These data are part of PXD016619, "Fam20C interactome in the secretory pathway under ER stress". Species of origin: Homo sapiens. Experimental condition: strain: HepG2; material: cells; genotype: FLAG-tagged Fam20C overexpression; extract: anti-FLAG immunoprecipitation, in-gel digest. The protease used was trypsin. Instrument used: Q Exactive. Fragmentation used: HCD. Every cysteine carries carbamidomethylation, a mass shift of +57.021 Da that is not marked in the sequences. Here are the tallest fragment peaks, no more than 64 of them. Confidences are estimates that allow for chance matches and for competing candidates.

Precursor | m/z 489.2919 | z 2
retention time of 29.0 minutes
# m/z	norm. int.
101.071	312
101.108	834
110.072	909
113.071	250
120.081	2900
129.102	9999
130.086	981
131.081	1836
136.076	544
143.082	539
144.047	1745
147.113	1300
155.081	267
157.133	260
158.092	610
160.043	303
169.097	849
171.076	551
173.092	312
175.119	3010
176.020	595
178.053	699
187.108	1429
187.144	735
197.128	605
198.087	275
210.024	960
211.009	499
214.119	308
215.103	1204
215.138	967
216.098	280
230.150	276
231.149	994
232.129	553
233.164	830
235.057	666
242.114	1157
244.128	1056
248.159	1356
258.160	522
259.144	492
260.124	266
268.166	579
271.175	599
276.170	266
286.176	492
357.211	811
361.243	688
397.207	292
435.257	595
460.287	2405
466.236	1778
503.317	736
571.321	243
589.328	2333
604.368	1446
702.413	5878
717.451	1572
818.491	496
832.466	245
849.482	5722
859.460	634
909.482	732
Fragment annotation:
175.119: y1
460.287: y4
702.413: y6
849.482: y7
276.170: b2
589.328: b5
158.092: y1-17
271.175: y2-17
258.160: b2-18
259.144: b2-17
571.321: b5-18
101.108: a1
268.166: int. ATL-18
286.176: int. ATL
120.081: immonium F
Likeliest peptide: KFLEATLR
Confidence: 99%
Modified residues: none
Theoretical neutral mass: 976.5706 Da
Error: -1.3 ppm
Intensity explained: 37%
Bonds covered: 5 of 7
Protein's organism: Homo sapiens
Residues the ladder does not order: L3-E4, T6-L7